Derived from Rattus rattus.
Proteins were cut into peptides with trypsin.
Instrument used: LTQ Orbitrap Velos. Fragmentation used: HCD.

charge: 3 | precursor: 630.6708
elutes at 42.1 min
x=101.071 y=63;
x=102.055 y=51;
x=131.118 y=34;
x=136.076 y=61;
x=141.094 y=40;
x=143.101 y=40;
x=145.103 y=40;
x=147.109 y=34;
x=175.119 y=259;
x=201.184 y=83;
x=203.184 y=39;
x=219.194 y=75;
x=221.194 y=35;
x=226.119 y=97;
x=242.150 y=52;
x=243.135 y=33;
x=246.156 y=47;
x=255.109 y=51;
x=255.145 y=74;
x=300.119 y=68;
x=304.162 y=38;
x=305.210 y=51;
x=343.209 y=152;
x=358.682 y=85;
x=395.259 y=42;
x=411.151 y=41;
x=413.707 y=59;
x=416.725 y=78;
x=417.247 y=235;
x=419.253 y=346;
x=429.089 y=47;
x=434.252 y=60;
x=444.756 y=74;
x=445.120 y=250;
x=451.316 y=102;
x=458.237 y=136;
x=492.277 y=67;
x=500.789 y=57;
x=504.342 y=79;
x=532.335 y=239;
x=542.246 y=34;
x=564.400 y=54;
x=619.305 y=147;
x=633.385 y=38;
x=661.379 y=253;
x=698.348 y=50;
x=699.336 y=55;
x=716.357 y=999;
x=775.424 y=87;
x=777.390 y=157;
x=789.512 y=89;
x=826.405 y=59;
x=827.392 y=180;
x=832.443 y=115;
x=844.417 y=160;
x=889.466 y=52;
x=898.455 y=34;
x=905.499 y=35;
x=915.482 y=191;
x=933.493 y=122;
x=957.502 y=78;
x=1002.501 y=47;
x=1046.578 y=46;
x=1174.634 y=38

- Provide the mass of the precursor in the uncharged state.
  1888.991 Da, found by subtracting 1.00728 from the m/z and multiplying the difference by 3.

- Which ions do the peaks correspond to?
  101.071: Imm-Q
102.055: Imm-E
175.119: y(1)
226.119: QP internal
242.150: LQ internal
243.135: LE internal
300.119: PSD internal
304.162: y(2)
305.210: cleaved tag
358.682: y(6)²⁺
413.707: y(7)-H2O²⁺
417.247: y(3)
419.253: b(1)
504.342: a(2)
532.335: b(2)
542.246: PSDLE internal
619.305: y(5)
633.385: a(3)
661.379: b(3)
698.348: y(6)-H2O
699.336: y(6)-NH3
716.357: y(6)
775.424: b(4)
826.405: y(7)-H2O
827.392: y(7)-NH3
832.443: b(5)
844.417: y(7)
905.499: a(6)
915.482: b(6)-H2O
933.493: b(6)
957.502: y(8)
1046.578: b(7)
1174.634: b(8)

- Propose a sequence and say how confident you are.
  (+304.21)-NLENGTLQPSDLER 90%

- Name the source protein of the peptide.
  Serine/threonine-protein kinase 24 (Stk24, B0LT89, Rattus norvegicus), residues 336 to 349.